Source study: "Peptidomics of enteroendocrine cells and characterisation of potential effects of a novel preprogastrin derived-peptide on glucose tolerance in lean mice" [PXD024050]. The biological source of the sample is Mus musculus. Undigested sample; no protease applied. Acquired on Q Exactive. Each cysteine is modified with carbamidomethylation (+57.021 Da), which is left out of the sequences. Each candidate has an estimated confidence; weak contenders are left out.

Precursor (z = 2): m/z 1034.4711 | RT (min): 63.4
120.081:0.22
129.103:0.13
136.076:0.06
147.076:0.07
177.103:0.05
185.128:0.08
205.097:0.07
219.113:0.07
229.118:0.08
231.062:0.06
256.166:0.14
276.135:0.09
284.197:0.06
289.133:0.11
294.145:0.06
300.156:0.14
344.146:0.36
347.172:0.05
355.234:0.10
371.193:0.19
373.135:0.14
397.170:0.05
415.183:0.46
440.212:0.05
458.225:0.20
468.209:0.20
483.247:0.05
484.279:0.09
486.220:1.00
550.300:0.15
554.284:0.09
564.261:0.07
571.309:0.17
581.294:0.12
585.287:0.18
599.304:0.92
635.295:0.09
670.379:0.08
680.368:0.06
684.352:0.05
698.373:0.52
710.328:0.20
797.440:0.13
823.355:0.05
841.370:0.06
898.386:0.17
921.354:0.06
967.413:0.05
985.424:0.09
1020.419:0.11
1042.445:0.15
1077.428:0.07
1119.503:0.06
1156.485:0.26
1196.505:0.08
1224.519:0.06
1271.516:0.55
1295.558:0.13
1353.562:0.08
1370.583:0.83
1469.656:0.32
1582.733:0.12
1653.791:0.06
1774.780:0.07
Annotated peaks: 147.076 y2, 294.145 y3, 550.300 y6, 710.328 y7, 841.370 y8, 898.386 y9, 985.424 y10, 1042.445 y11, 1156.485 y12, 1271.516 y13, 1370.583 y14, 1469.656 y15, 1582.733 y16, 231.062 b2, 344.146 b3, 415.183 b4, 486.220 b5, 599.304 b6, 698.373 b7, 797.440 b8, 276.135 y3-H2O, 967.413 y10-H2O, 1353.562 y14-NH3, 397.170 b4-H2O, 468.209 b5-H2O, 581.294 b6-H2O, 680.368 b7-H2O, 458.225 a5, 571.309 a6, 670.379 a7, 177.103 internal GF-CO, 185.128 internal IA, 205.097 internal GF, 219.113 internal FA, 229.118 internal DI, 256.166 internal IAA, 284.197 internal ALV, 289.133 internal CK, 300.156 internal DIA, 347.172 internal AGFA, 355.234 internal AALV, 371.193 internal DIAA, 120.081 F immonium
Peptide call: DDIAALVVDNGSGMCKAGFAG (fairly high, 90%)
PTMs: only the fixed ones
Chemical formula: C86H138N24O31S2
Calculated monoisotopic mass: 2066.9401 Da
Protein: Actin, cytoplasmic 1 (Actb, P60710)
Species: Mus musculus
Neutral mass: 2066.928 Da
Stretches of unproven order: K16-G18, A20-G21